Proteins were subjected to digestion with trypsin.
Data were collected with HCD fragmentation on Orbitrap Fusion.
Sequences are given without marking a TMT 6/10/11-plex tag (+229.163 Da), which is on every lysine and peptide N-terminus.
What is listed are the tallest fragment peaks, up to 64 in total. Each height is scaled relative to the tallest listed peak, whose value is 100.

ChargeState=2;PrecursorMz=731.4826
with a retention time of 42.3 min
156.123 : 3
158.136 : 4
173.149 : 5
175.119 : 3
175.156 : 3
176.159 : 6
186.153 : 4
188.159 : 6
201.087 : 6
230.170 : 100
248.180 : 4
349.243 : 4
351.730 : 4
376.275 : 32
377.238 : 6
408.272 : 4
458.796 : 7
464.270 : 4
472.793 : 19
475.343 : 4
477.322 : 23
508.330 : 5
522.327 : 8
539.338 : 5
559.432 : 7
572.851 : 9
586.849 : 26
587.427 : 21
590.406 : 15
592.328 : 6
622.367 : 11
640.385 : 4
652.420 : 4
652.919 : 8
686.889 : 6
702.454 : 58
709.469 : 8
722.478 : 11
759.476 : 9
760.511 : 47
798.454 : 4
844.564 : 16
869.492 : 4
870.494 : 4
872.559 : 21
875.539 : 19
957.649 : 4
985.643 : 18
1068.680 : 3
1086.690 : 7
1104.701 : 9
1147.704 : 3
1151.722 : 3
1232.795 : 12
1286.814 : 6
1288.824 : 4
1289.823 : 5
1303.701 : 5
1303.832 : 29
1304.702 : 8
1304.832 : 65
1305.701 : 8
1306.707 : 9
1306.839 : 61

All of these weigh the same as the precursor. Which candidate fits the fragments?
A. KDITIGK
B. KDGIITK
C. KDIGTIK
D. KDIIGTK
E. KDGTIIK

Selected: B, KDGIITK.

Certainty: firm
Ions assigned: cleaved tag 230.170, b2 702.454, y5 760.511, y1 376.275, y2 477.322, b4 872.559, b1 587.427, y6 875.539, b5 985.643, a4 844.564, y3 590.406, precursor-H2O(2+) 722.478, b3 759.476, a1 559.432, b6 1086.690, a5 957.649, b6-H2O 1068.680